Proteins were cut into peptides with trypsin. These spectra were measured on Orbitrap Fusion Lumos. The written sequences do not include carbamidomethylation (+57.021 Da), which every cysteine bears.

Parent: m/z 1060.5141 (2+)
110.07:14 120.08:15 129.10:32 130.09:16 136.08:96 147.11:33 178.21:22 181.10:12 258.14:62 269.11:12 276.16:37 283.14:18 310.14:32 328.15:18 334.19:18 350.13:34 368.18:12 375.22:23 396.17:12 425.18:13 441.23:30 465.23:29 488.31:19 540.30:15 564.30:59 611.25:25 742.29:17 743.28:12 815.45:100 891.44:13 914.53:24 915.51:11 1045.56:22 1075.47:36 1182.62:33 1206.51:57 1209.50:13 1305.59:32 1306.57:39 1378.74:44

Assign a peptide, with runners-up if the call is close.
ADYFNMPVHMVPTELVEK
Conf.: firm, 99%

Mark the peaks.
immonium H: 110.07
immonium F: 120.08
y1-H2O: 129.10
y1-NH3: 130.09
immonium Y: 136.08
y1: 147.11
y2-H2O: 258.14
int HM: 269.11
y2: 276.16
int PTE-H2O: 310.14
int PTE: 328.15
int PVH: 334.19
b3: 350.13
int VHM: 368.18
y3: 375.22
int YFN: 425.18
int PTEL: 441.23
int MPVH: 465.23
y4: 488.31
int PTELV: 540.30
int PVHMV: 564.30
b5: 611.25
b6: 742.29
y7: 815.45
y8: 914.53
y9: 1045.56
b9: 1075.47
y10: 1182.62
b10: 1206.51
b11: 1305.59
y12: 1378.74